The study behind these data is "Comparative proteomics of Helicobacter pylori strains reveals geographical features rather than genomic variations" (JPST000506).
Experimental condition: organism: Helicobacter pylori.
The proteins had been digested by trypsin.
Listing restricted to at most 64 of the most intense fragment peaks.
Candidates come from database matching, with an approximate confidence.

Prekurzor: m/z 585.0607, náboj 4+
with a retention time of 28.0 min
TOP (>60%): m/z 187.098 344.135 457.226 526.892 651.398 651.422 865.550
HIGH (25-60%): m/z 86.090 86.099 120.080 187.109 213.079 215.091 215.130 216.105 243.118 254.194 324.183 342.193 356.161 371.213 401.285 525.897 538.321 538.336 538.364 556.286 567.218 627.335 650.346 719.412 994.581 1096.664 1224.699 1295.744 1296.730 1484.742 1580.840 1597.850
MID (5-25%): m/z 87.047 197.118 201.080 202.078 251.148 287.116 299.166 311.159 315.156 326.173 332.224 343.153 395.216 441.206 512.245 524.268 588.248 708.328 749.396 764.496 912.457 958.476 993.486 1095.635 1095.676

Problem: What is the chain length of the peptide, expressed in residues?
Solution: Residues: 21.

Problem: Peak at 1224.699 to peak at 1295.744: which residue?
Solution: The difference is 71.045, which corresponds to alanine (A), residue mass 71.037.

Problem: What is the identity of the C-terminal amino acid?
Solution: R (arginine).

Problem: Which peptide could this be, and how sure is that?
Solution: DVEIVAINSTAETETLLHLIR
Match confidence: 99%

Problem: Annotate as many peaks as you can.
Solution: 86.099: imm. L/I | 187.109: a_2 | 401.285: y_3 | 457.226: b_4 | 538.336: y_4 | 556.286: b_5 | 627.335: b_6 | 651.422: y_5 | 764.496: y_6 | 865.550: y_7 | 994.581: y_8 | 1095.635: y_9 | 1224.699: y_10 | 1295.744: y_11 | 1580.840: y_14-NH3 | 1597.850: y_14

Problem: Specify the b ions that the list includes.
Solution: b4, b5 and b6.

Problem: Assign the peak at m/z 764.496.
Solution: m/z 764.496, ion y_6, the last 6 residues (LLHLIR), charge 1+.

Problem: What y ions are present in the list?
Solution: y3, y4, y5, y6, y7, y8, y9, y10, y11 and y14.